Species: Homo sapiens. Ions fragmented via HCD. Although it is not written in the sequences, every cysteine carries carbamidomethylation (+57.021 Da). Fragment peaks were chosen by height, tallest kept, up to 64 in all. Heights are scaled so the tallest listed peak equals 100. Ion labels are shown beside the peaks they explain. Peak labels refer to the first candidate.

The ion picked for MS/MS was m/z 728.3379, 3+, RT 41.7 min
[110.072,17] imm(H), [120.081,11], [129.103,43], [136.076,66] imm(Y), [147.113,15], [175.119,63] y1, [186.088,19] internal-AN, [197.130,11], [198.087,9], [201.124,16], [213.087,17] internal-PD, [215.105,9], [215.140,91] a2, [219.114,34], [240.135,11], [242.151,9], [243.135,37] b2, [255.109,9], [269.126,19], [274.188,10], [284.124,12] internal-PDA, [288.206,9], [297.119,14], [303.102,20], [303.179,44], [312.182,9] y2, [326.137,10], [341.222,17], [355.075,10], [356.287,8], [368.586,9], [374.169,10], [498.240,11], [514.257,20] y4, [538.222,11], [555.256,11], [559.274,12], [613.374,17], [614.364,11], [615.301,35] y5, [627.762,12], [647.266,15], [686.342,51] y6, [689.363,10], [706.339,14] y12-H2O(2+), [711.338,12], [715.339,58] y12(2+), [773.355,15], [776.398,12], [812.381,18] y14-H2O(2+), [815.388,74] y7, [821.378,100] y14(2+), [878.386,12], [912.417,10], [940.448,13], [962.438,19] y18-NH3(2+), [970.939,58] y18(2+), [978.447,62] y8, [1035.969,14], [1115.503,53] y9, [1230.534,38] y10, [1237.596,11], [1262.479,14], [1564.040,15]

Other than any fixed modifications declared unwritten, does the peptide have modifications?
Nope.

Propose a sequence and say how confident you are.
LEGGANPDAKDHYEATAMHR (99%)

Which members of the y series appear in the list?
y1, y2, y4, y5, y6, y7, y8, y9, y10, y12, y14 and y18.

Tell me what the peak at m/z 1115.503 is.
m/z 1115.503 is assigned as y9, that is, the last 9 residues (HYEATAMHR), charge 1+.

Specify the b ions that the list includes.
b2.